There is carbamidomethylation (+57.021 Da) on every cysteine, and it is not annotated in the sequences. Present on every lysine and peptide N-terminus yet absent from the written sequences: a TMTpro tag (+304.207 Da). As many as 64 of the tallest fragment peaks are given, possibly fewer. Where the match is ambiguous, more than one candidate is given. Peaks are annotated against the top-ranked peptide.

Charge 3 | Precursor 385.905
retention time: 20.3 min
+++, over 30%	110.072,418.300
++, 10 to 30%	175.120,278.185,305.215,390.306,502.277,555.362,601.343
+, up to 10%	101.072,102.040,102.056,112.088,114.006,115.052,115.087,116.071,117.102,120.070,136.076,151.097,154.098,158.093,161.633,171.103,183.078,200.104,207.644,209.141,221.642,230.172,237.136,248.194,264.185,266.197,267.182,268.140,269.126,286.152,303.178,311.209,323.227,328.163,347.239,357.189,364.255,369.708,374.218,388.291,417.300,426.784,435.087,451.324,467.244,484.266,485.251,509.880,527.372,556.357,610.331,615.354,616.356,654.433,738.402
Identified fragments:
y1 +R	175.120
y2 +Q	303.178
y3 +A	374.218
y4 +Q	502.277
y5 +V	601.343
y6 +H	738.402
y6^2	369.708
b1 +I	418.300
b2 +H	555.362
b2^2	278.185
b3 +V	654.433
y1-NH3	158.093
y2-NH3	286.152
y3-NH3	357.189
y4-H2O	484.266
y4-NH3	485.251
a1	390.306
a2	527.372
internal QA	200.104
internal HV-CO	209.141
internal HV	237.136
internal QAQ	328.163
immonium Q	101.072
immonium H	110.072
immonium R-NH3	112.088
cleaved tag	305.215
Peptide candidates:
  IHVQAQR (almost certain, 99%)
Modifications: only the fixed ones
Calculated monoisotopic mass: 1154.6845 Da
Share of listed intensity explained: 76%
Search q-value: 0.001
Taxon: Mus musculus
Residues the ladder does not order: none

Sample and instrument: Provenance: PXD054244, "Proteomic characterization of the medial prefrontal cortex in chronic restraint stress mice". Species: Mus musculus. Recorded for this sample: material: medial prefrontal cortex. Protease used: trypsin. MS/MS acquired on Orbitrap Fusion Lumos.